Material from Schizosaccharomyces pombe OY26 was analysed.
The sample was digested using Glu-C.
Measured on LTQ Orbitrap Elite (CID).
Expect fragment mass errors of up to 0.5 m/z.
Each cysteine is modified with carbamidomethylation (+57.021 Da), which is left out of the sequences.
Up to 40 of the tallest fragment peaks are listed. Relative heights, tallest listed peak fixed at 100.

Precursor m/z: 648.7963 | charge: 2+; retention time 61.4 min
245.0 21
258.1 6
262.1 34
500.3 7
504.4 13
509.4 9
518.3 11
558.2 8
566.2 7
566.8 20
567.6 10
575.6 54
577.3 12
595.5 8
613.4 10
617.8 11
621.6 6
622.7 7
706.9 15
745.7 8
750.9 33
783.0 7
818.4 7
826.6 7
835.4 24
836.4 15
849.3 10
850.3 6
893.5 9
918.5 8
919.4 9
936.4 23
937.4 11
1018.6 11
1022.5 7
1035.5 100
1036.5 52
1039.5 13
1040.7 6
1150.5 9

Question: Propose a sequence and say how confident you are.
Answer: {"WAYREETVNE": "99%"}

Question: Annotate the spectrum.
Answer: 245.0 is y2-NH3 | 258.1 is b2 | 262.1 is y2 | 518.3 is b8^2+ | 575.6 is b9^2+ | 577.3 is b4 | 818.4 is b6-NH3 | 835.4 is b6 | 836.4 is b6 13C | 918.5 is b7-H2O | 919.4 is b7-NH3 | 936.4 is b7 | 937.4 is b7 13C | 1022.5 is y8-NH3 | 1035.5 is b8 | 1036.5 is b8 13C | 1039.5 is y8 | 1040.7 is y8 13C

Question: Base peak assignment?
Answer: m/z 1035.5, ion b8, the first 8 residues (WAYREETV), charge 1+.